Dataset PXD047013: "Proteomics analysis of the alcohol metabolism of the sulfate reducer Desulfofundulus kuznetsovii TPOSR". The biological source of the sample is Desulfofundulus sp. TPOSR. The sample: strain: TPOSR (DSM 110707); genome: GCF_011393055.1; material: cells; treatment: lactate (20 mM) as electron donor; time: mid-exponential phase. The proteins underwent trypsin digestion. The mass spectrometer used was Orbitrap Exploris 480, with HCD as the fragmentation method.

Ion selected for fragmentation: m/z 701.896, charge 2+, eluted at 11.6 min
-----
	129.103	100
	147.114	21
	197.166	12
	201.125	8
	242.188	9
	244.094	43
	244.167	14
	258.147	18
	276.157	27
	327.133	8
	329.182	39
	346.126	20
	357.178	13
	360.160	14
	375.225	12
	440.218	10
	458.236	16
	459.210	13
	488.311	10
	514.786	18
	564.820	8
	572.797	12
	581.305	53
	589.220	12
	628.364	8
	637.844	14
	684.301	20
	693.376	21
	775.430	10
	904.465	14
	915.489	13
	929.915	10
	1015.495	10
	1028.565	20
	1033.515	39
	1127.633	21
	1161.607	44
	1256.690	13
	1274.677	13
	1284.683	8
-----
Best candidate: KIKEESAELVEK
Est. probability: 99%
Modifications: none
Matched intensity: 71%
Bonds covered: 9 of 11
From protein: Serine/threonine protein kinase (SAMN02745219_01084, A0A1M6E0S9)
Protein positions: 902-913
Order not shown by the fragments: S6-E8
What each peak is: 129.103 -> y1-H2O; 147.114 -> y1; 242.188 -> b2; 258.147 -> y2-H2O; 276.157 -> y2; 346.126 -> int EES; 375.225 -> y3; 458.236 -> b8 2+; 488.311 -> y4; 514.786 -> b9 2+; 572.797 -> y10-NH3 2+; 581.305 -> y10 2+; 628.364 -> b5; 637.844 -> y11 2+; 693.376 -> parent-NH3 2+; 775.430 -> y7; 904.465 -> y8; 915.489 -> b8; 1015.495 -> y9-H2O; 1028.565 -> b9; 1033.515 -> y9; 1127.633 -> b10; 1161.607 -> y10; 1256.690 -> b11; 1274.677 -> y11